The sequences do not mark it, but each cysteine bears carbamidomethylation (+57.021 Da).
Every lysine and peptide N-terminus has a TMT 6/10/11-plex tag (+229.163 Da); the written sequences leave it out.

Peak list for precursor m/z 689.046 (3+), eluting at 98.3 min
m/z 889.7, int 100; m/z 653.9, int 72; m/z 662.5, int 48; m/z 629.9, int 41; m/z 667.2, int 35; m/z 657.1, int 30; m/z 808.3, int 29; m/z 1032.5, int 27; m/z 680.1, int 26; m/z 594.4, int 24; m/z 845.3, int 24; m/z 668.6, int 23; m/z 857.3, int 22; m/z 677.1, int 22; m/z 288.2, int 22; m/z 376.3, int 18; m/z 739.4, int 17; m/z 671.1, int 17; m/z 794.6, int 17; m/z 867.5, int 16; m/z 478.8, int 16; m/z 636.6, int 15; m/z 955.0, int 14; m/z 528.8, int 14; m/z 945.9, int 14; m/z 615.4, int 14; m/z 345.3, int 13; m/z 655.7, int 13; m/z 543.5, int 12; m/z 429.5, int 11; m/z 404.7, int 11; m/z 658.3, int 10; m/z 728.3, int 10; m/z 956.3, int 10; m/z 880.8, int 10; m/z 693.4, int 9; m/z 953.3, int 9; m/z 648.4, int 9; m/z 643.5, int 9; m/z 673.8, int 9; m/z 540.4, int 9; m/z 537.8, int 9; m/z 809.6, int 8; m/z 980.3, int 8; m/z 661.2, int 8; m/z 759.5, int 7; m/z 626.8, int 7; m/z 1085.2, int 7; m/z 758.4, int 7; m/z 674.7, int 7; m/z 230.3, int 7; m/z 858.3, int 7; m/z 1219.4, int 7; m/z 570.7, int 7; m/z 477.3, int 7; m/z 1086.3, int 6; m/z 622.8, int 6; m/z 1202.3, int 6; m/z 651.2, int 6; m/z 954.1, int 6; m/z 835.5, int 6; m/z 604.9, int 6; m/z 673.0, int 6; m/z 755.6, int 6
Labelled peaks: y(2) +LR = 288.2 | y(4) +HN(+0.98) = 540.4 | y(6) +AQ = 739.4 | y(7) +Q = 867.5 | y(10)²⁺ +VEL = 604.9 | b(4) = 615.4 | b(8)²⁺ = 543.5 | b(14)²⁺ = 889.7 | b(15)²⁺ +L = 945.9 | y(14)-H2O²⁺ = 809.6
Best match: TVNALEVELQAQHN(+0.98)LR
Probability correct: 98%
PTMs: deamidation on N14
Molecular formula: C86[13C]4H150N25[15N]O29
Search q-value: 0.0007

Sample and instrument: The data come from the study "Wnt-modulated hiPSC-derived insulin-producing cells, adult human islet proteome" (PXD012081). organism=Homo sapiens. The sample: run type: fraction series; material: hiPSC-derived pancreatic endocrine cells and adult pancreatic islets (mixed in TMT pool); extract: basic pH reversed-phase peptide fraction. The proteins had been digested by trypsin. Instrument: Orbitrap Fusion (fragmentation by CID). The fragment scans are low resolution (about ±0.5 m/z).